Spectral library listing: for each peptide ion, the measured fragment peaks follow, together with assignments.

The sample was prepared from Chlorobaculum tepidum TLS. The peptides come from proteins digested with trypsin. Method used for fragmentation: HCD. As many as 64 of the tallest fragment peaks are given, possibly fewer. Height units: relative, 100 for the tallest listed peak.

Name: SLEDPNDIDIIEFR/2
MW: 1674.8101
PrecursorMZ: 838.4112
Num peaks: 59
186.087 8
187.107 7
193.545 6
201.123 75 b(2)
202.478 6
212.103 19 internal PN
217.081 12
219.080 7
227.066 9
233.129 9
235.119 18
258.108 7
261.122 7
290.112 8
305.161 11 y(2)-NH3
322.187 45 y(2)
327.130 36 internal DPN
327.837 7
330.166 11 b(3)
332.807 7
377.182 8
385.171 8
393.615 7
442.155 10 internal DPND
444.102 7
451.229 19 y(3)
455.192 8
456.192 9
471.210 8
488.289 7
510.717 9
512.266 31
547.747 7
555.240 18 internal PNDID
564.314 27 y(4)
578.257 7
616.319 12 y(10)++
616.817 13 y(10)++ isotope
640.274 9
677.398 52 y(5)
692.352 11
737.329 20
774.492 18
792.426 55 y(6)
810.489 9
905.508 39 y(7)
974.497 13
1002.377 9
1020.534 31 y(8)
1048.891 11
1091.595 8
1134.579 25 y(9)
1146.559 9
1231.631 100 y(10)
1286.687 10
1346.656 22 y(11)
1486.675 8
1592.854 9
1668.368 8
P(correct): 99%